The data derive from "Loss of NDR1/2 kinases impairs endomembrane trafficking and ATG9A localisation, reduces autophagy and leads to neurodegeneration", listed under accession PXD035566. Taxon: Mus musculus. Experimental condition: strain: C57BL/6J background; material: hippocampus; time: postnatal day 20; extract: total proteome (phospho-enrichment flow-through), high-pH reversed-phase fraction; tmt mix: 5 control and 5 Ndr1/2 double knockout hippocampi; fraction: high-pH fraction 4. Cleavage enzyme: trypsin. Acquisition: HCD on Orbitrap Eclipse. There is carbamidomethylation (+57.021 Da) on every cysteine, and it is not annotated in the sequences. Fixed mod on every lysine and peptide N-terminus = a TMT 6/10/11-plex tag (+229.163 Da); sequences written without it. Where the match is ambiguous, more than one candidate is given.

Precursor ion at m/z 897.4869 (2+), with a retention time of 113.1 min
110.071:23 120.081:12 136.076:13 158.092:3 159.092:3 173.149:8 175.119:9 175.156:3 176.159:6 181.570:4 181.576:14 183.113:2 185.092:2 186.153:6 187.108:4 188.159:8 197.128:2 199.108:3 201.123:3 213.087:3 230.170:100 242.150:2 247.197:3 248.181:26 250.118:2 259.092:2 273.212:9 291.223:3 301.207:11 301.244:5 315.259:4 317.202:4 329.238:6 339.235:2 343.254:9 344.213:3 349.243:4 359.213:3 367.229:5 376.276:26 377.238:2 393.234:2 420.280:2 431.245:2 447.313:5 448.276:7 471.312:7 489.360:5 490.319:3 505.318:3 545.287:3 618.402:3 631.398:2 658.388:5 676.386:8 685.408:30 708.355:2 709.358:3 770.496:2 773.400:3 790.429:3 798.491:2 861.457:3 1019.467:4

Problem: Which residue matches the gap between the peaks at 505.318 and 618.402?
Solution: Measured gap 113.084 versus residue mass 113.084: a match to leucine or isoleucine (L/I).

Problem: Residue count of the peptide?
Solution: Residues: 12.

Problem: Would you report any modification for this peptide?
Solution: None.

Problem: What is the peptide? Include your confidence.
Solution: AFLDNAAEDLEK
Confidence: 99%
Other contenders: none found

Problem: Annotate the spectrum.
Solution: 376.276: y1+; 505.318: y2+; 618.402: y3+; 301.207: b1+; 448.276: b2+; 676.386: b4+; 790.429: b5+; 773.400: b5-NH3+; 273.212: a1+; 420.280: a2+; 120.081: Imm-F; 230.170: cleaved tag